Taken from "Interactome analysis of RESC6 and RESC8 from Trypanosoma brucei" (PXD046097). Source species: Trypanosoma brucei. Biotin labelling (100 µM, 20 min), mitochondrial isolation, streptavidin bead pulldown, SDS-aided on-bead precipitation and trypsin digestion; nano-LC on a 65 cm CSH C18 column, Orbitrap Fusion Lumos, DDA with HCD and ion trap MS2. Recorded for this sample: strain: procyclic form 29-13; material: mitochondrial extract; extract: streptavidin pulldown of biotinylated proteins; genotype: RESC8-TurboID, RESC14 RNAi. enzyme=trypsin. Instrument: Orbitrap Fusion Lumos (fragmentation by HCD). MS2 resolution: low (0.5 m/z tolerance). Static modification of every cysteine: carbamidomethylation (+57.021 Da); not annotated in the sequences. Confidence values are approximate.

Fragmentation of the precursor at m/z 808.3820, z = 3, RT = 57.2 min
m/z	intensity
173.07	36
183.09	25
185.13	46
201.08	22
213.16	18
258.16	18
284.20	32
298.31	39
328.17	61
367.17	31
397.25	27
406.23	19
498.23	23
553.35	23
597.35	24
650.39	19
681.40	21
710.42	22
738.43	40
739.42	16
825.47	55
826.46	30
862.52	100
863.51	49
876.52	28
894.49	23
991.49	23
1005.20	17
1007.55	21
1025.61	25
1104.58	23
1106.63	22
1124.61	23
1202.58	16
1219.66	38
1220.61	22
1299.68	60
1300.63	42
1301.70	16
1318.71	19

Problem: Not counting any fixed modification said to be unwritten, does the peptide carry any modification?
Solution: None to report.

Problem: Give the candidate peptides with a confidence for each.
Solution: EATLIDNHMVPDDFSGGAFMQK - 90%

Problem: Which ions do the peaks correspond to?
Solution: y3 (406.23), y4 (553.35), y6 (681.40), y7 (738.43), y8 (825.47), y11 (1202.58), y12 (1299.68), y12^2 (650.39), y18^2 (1005.20), b2 (201.08), b8 (894.49), b9 (1025.61), b10 (1124.61), y2-NH3 (258.16), b2-H2O (183.09), b3-H2O (284.20), b4-H2O (397.25), b8-H2O (876.52), b9-H2O (1007.55), b10-H2O (1106.63), b12-H2O (1318.71), a2 (173.07), y8 iso1 (826.46), y12 iso1 (1300.63)

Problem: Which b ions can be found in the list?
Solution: b2, b8, b9 and b10.

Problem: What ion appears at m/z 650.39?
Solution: At m/z 650.39 the ion is y12^2, which denotes the last 12 residues (PDDFSGGAFMQK), charge 2+.

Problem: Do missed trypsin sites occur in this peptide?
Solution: None were missed.

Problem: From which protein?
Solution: 3-hydroxyacyl-CoA dehydrogenase C-terminal domain-containing protein (Tb10.70.3190, Q38BJ2), residues 392 to 413.